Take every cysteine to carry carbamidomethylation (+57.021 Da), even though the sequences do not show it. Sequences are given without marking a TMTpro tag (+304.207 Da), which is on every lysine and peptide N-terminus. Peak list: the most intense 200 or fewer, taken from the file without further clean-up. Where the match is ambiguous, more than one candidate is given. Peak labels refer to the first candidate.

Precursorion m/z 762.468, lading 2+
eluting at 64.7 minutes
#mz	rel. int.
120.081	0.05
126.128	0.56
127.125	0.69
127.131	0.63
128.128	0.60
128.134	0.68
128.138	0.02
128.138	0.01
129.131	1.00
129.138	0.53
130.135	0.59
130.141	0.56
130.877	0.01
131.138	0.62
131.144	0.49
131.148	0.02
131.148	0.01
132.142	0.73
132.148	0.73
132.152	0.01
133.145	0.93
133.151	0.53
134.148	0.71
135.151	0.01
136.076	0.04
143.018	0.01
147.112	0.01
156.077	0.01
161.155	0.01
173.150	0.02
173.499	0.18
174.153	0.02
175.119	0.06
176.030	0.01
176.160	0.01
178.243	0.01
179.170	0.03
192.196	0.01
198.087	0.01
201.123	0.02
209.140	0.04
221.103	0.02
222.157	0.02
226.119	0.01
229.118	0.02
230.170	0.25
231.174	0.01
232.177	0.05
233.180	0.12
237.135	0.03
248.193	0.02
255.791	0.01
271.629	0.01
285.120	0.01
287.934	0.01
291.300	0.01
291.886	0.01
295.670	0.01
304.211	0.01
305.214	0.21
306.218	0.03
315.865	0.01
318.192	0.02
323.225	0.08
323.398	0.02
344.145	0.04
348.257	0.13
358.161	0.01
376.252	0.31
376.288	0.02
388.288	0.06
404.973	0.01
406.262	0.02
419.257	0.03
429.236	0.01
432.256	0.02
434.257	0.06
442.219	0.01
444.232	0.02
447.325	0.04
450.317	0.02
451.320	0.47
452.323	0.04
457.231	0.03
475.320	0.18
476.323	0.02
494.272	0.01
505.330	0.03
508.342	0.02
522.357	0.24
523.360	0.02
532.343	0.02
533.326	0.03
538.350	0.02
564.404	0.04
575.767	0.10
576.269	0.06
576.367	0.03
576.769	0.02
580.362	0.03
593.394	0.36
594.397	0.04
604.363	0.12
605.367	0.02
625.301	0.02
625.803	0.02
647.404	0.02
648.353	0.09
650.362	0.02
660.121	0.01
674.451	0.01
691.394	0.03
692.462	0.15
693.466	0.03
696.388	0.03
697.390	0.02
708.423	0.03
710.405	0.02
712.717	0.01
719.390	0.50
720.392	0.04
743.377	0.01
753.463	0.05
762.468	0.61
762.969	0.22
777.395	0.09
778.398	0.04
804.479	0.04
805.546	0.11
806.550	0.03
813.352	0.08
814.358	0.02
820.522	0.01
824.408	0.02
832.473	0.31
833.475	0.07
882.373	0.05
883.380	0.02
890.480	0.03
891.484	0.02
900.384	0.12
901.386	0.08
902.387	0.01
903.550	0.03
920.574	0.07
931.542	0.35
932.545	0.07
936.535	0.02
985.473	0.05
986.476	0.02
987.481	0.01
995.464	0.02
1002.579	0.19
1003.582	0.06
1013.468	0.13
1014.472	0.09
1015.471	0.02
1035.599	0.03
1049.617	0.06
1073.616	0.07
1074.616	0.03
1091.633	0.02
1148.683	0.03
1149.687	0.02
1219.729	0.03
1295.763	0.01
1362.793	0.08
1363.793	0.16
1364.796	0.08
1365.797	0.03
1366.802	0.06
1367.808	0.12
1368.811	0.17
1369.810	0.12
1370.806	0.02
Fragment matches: 451.32: y_1 +K | 564.40: y_2 +I | 692.46: y_3 +Q | 805.55: y_4 +I | 920.57: y_5 +D | 1035.60: y_6 +D | 1148.68: y_7 +L | 376.25: b_1 +A | 604.36: b_3 +LD | 719.39: b_4 +D | 832.47: b_5 +I | 1073.62: b_7 +QI | 674.45: y_3-H2O | 903.55: y_5-NH3 | 348.26: a_1 | 576.37: a_3 | 691.39: a_4 | 804.48: a_5 | 753.46: parent-H2O++ | 762.47: parent++ | 344.15: LDD internal | 457.23: LDDI internal | 305.21: cleaved tag | 126.13: reporter ion | 127.13: reporter ion | 127.13: reporter ion | 128.13: reporter ion | 128.13: reporter ion | 128.14: reporter ion | 128.14: reporter ion | 129.13: reporter ion | 129.14: reporter ion | 130.14: reporter ion | 130.14: reporter ion | 131.14: reporter ion | 131.14: reporter ion | 131.15: reporter ion | 131.15: reporter ion | 132.14: reporter ion | 132.15: reporter ion | 132.15: reporter ion | 133.15: reporter ion | 133.15: reporter ion | 134.15: reporter ion | 135.15: reporter ion | 306.22: cleaved tag 13C | 452.32: y_1 13C | 605.37: b_3 13C | 693.47: y_3 13C | 720.39: b_4 13C | 762.97: parent++ 13C | 806.55: y_4 13C | 833.48: b_5 13C | 1074.62: b_7 13C | 1149.69: y_7 13C
Candidate peptides:
  ALDDIQIK (0.99)
Modifications: only the fixed ones; Residues whose order the peaks leave open: none

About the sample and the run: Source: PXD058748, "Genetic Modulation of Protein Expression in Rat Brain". The sample was sourced from Rattus norvegicus. Sample details: material: whole brain. Cleaved with trypsin. Setup: Orbitrap Fusion, HCD.